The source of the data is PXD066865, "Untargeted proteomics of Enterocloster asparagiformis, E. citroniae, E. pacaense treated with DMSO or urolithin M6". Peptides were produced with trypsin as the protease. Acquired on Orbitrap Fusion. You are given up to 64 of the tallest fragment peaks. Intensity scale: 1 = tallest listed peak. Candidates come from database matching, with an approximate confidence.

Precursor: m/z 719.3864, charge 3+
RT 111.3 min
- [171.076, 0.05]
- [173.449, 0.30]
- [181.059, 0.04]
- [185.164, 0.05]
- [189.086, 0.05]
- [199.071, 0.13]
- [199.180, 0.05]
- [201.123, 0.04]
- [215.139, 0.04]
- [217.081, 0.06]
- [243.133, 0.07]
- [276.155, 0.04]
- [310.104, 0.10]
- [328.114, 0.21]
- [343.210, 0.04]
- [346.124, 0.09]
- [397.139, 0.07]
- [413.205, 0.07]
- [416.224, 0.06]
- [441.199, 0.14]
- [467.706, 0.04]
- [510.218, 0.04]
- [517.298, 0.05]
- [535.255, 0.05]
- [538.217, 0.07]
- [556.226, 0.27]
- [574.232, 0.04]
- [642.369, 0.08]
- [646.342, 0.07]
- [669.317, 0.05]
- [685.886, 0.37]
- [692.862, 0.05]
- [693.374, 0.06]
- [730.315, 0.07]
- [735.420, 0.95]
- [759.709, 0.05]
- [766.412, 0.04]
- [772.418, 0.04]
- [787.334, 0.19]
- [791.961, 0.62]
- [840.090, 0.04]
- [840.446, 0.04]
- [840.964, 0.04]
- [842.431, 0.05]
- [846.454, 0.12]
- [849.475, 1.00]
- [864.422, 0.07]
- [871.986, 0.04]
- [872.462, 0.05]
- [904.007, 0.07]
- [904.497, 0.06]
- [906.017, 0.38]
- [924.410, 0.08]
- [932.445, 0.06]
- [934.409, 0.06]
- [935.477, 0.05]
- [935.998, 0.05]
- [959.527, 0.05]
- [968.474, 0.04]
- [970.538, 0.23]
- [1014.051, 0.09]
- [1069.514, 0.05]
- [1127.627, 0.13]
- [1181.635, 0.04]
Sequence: ESELDIVSRPAISIEQIEK (0.99)
Modifications: none; Molecular formula: C93H158N24O34; Mass error: +0.1 ppm; Share of listed intensity explained: 69%; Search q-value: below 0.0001; Protein match: Trigger factor (tig, C0D191); Protein positions: 82-100; Observed mass: 2155.137 Da; Residues whose order the peaks leave open: P10-I12, S13-I14, Q16-I17, E18-K19
Annotation:
| m/z | ion |
|---|---|
| 189.086 | a2+ |
| 199.071 | b2-H2O+ |
| 201.123 | internal-IS |
| 215.139 | internal-EL-CO |
| 217.081 | b2+ |
| 243.133 | internal-EL |
| 276.155 | y2+ |
| 328.114 | b3-H2O+ |
| 343.210 | internal-VSR |
| 346.124 | b3+ |
| 441.199 | b4-H2O+ |
| 517.298 | y4+ |
| 556.226 | b5-H2O+ |
| 574.232 | b5+ |
| 642.369 | y11++ |
| 646.342 | y5+ |
| 685.886 | y12++ |
| 735.420 | y13++ |
| 791.961 | y14++ |
| 840.964 | y15-NH3++ |
| 846.454 | y7+ |
| 849.475 | y15++ |
| 906.017 | y16++ |
| 970.538 | y17++ |
| 1014.051 | y18++ |
| 1127.627 | y10+ |